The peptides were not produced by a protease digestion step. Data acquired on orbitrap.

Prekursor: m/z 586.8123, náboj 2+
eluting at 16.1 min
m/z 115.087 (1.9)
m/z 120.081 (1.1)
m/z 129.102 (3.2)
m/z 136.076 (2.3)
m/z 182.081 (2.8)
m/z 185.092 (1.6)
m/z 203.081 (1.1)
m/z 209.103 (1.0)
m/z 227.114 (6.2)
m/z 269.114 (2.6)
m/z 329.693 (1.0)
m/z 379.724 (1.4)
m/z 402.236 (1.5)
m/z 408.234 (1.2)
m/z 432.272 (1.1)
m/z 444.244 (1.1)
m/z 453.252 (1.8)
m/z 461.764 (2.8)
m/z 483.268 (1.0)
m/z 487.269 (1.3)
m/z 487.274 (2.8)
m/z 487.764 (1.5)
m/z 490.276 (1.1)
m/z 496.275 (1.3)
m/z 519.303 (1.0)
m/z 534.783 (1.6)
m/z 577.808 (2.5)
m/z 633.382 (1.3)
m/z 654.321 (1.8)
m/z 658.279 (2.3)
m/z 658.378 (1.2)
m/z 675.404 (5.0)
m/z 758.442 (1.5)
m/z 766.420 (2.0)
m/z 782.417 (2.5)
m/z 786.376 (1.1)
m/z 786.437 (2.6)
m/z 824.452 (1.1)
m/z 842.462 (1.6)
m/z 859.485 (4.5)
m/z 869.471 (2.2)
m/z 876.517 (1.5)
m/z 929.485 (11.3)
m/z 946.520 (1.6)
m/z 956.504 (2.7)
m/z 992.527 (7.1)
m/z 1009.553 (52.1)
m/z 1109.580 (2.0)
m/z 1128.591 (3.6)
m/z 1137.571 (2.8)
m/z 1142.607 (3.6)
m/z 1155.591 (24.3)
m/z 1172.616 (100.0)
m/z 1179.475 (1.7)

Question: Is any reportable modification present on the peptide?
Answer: No, there is none to report.

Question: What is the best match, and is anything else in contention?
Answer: SRFKRQTSY
Probability: 99%

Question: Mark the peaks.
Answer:
182.08: y1
269.11: y2
654.32: y5
782.42: y6
929.49: y7
519.30: b4
675.40: b5
402.24: b6^2
496.28: b8^2
534.78: y8-NH3^2
227.11: b2-NH3
658.38: b5-NH3
329.69: b5-NH3^2
786.44: b6-NH3
444.24: b7-NH3^2
487.27: b8-H2O^2
487.76: b8-NH3^2
577.81: prec-H2O^2
1172.62: prec
120.08: imm(F)
136.08: imm(Y)

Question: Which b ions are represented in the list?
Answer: b4, b5, b6 and b8.

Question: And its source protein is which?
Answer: Antigen-presenting glycoprotein CD1d (CD1D, P15813), residues 323 to 331.

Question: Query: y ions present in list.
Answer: y1, y2, y5, y6 and y7.

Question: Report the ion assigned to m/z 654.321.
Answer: At m/z 654.321: y5, corresponding to the last 5 residues (RQTSY), charge 1+.